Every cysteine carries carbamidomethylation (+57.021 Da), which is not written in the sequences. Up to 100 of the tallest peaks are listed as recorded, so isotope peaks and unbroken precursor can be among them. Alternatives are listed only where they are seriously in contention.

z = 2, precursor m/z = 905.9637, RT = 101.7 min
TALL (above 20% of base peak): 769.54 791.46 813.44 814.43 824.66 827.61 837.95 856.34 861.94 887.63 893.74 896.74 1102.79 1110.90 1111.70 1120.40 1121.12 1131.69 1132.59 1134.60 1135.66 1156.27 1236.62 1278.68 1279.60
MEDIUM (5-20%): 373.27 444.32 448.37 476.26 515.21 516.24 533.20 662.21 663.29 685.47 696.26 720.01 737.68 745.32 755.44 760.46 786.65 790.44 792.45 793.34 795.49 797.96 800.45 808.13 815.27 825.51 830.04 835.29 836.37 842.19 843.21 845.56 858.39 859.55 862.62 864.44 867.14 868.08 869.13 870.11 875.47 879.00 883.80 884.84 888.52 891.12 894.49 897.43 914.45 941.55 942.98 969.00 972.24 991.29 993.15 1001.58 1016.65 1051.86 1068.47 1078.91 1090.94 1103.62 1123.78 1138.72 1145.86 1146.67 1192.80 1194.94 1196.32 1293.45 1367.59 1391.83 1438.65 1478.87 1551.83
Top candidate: ANFSLFDDTDQLALLK, 0.99
Molecular formula: C82H127N19O27
Monoisotopic mass: 1809.9149 Da
Explained intensity: 27%
Backbone bonds with an ion: 11 of 15
Species: Escherichia coli
Peak annotations: 373.27 is y3 | 444.32 is y4 | 515.21 is b5-18 | 533.20 is b5 | 662.21 is b6-18 | 663.29 is b6-17 | 685.47 is y6 | 795.49 is b7 | 800.45 is y7 | 813.44 is y14^2+ | 1016.65 is y9 | 1131.69 is y10 | 1132.59 is y10 isotope | 1278.68 is y11 | 1279.60 is y11 isotope | 1367.59 is b12 | 1391.83 is y12 | 1438.65 is b13 | 1478.87 is y13 | 1551.83 is b14

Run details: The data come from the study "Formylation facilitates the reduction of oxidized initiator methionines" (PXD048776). Organism of origin: Escherichia coli. Conditions of this sample: method: C18 nanoLC, Orbitrap Fusion Lumos, positive mode, DDA CID. For digestion, trypsin was used. Fragmentation method: CID. MS2 resolution: low (0.5 m/z tolerance).